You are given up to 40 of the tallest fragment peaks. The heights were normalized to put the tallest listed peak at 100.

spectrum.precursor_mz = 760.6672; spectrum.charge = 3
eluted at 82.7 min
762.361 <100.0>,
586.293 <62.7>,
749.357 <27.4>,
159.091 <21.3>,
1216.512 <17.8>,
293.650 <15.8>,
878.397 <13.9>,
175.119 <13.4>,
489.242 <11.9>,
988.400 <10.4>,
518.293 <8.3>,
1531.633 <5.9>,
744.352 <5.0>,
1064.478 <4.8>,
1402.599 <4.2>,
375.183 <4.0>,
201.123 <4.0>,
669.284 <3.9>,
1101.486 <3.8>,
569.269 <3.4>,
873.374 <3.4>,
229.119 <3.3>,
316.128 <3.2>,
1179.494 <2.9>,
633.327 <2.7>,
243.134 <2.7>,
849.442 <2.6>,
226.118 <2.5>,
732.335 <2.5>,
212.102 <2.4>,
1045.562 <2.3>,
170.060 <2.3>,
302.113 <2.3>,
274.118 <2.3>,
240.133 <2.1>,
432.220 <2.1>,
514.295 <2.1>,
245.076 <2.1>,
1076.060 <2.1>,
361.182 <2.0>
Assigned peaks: imm(W) (159.091), y(1) (175.119), internal-DL-CO (201.123), internal-PGA (226.118), internal-DL (229.119), internal-DW-CO (274.118), y(6)²⁺ (293.650), internal-DW (302.113), internal-WE (316.128), y(3) (361.182), y(7)²⁺ (375.183), y(4) (432.220), y(5) (489.242), y(6)-NH3 (569.269), y(6) (586.293), b(5) (669.284), y(7)-NH3 (732.335), y(7) (749.357), b(7) (873.374), y(8) (878.397), b(8) (988.400), y(9) (1064.478), b(9) (1101.486), y(10) (1179.494), b(10) (1216.512), b(11) (1402.599), b(12) (1531.633)
Proposed peptide: KYDFDGFDLDWEYPGAADR
Confidence: confident, 99%
Modified residues: none
Molecular formula: C105H138N24O34
Intensity explained: 65%
Protein match: chitinase (100117528, A0A7M7H4J2)
Species: Nasonia vitripennis

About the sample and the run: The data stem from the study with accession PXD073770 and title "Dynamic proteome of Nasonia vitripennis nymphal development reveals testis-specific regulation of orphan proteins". Material from Nasonia vitripennis was analysed. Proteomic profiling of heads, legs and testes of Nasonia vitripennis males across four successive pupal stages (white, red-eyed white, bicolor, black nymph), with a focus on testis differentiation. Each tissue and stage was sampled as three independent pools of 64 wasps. Proteins were digested with trypsin. Data acquired on Q Exactive HF.